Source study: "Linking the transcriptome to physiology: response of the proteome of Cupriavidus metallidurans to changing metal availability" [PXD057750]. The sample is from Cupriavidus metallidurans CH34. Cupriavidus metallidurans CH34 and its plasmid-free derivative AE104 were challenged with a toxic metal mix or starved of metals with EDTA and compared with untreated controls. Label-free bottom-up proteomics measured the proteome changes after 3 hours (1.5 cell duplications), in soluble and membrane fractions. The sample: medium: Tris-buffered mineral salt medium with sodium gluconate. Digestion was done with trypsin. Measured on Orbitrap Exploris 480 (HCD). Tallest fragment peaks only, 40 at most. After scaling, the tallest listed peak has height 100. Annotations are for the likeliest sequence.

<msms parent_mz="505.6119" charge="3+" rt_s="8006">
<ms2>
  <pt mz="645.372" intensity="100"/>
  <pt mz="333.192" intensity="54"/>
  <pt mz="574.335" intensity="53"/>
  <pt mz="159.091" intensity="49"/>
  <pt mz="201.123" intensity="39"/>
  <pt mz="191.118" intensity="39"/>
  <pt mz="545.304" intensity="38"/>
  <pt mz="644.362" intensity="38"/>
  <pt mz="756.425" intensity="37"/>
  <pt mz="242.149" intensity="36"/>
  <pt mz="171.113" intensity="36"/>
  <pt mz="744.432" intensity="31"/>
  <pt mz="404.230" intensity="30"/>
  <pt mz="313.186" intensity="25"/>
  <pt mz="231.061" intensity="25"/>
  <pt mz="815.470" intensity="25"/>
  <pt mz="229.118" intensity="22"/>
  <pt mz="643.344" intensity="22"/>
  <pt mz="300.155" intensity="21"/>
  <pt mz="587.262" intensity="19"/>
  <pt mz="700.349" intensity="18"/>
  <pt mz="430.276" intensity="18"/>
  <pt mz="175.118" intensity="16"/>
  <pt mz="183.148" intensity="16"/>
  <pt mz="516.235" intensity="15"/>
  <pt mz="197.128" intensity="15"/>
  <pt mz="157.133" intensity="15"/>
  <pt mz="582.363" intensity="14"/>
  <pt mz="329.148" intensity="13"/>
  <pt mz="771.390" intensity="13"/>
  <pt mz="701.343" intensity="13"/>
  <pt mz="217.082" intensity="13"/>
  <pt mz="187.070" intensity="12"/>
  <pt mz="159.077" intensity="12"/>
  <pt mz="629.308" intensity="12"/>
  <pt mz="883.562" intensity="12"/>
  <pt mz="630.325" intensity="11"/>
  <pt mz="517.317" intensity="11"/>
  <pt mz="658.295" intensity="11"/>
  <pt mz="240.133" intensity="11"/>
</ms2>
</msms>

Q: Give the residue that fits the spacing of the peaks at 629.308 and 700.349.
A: The difference is 71.041, which corresponds to alanine (A), residue mass 71.037.

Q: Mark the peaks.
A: {"y2 +WK": 333.19, "y3 +A": 404.23, "y4 +L": 517.32, "y5 +G": 574.34, "y6 +A": 645.37, "y7 +V": 744.43, "y8 +A": 815.47, "b2 +LD": 229.12, "b6": 629.31, "b7 +A": 700.35, "b8 +A": 771.39, "a2": 201.12, "internal-DA-28": 159.08, "internal-AV": 171.11, "internal-DA": 187.07, "internal-TD": 217.08, "internal-AAV": 242.15, "internal-AAAV": 313.19, "internal-DAAA": 329.15, "imm. W": 159.09}

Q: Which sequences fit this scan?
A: LDLTDAAAVAGLAWK (99%)